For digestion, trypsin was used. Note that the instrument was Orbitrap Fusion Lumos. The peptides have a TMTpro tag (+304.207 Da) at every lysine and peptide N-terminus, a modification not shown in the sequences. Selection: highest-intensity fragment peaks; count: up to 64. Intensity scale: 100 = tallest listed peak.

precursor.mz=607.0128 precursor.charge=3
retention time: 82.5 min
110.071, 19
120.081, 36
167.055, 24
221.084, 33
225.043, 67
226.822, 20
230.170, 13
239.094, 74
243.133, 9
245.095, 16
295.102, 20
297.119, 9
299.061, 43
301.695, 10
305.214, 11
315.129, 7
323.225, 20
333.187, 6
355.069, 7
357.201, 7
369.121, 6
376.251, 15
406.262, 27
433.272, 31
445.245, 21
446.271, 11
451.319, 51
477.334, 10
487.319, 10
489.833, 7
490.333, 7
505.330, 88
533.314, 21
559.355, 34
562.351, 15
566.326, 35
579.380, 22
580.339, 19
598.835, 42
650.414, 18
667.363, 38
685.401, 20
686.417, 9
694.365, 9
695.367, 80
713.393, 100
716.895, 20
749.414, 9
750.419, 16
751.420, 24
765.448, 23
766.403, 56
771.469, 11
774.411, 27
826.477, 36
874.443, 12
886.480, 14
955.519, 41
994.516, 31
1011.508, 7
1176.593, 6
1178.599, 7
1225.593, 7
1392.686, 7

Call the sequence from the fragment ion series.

For precursor m/z 607.0128 and charge 3+: neutral mass 1818.017 Da.

y series, read from the C-terminus, starting from water plus a proton (19.018):
y1 451.319: +432.301 = K(+304.21)
y2 579.380: +128.061 = Q
y3 650.414: +71.034 = A
y4 765.448: +115.034 = D
MH+ minus the last y ion: 1053.58 = a stretch that the mass alone does not identify

Series: b; read from: N-terminus; start: a proton (1.007):
b? 566.326: +565.319 = a gap, perhaps F + N, after taking off the terminal +304.21
b? 713.393: +147.067 = F
b? 826.477: +113.084 = L/I
b? 955.519: +129.042 = E

Joining the ladders at b 955.519 and y 765.448: 99.06 = V

Reading, N- to C-terminus: [gap 565.319]FLEVDAQK (unresolved stretches are given as masses). L = Leu or Ile.

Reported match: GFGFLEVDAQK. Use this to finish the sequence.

Gap 565.319 -> (tmtpro)-GFG (565.318)
Its calculated mass is 1818.017 Da, and the precursor gives 1818.017.

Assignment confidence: very high, 99%
Fragment annotation: 713.393 [b4] | 451.319 [y1] | 955.519 [b6] | 120.081 [imm(F)] | 826.477 [b5] | 566.326 [b3] | 765.448 [y4] | 579.380 [y2] | 685.401 [a4] | 650.414 [y3] | 562.351 [y2-NH3] | 305.214 [tag ion] | 315.129 [int(DAQ)]